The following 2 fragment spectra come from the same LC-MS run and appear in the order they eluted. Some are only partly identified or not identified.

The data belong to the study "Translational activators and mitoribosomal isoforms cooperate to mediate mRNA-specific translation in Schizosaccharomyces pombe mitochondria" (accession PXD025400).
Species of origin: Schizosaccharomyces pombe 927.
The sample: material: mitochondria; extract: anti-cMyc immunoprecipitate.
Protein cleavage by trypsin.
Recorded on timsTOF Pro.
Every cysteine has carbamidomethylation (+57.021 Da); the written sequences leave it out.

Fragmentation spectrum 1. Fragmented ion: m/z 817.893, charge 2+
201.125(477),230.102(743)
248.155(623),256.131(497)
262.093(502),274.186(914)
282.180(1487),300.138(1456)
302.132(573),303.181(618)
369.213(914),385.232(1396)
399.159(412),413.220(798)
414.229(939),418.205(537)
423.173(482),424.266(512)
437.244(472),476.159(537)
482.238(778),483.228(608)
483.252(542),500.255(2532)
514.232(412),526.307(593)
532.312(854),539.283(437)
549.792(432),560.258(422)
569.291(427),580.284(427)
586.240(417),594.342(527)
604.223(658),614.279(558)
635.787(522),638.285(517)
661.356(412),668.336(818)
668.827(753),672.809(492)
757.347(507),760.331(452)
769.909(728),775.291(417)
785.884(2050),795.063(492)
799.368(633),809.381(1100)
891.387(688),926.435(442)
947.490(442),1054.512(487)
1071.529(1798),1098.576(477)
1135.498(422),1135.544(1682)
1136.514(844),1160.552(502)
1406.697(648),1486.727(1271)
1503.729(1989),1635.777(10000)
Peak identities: b3+ (300.138); internal PALS (369.213); b4+ (413.220); b5-H2O+ (482.238); b5+ (500.255); y5+ (532.312); y6+ (661.356); y12++ (668.336); p-NH3++ (809.381); y10+ (1135.544); y13+ (1406.697); y14-NH3+ (1486.727); y14+ (1503.729)
Interpretation: MPALSPTM(ox)EEGNITK (99%)

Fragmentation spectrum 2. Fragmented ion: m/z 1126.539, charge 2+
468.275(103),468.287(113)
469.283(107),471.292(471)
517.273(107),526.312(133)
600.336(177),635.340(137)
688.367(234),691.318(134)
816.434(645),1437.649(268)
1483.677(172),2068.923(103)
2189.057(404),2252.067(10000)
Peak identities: b5+ (468.287); b7+ (688.367); y6+ (691.318); b8+ (816.434); p+ (2252.067)
Interpretation: IPSAVGYQPTLATDM(ox)GAMQER (55%)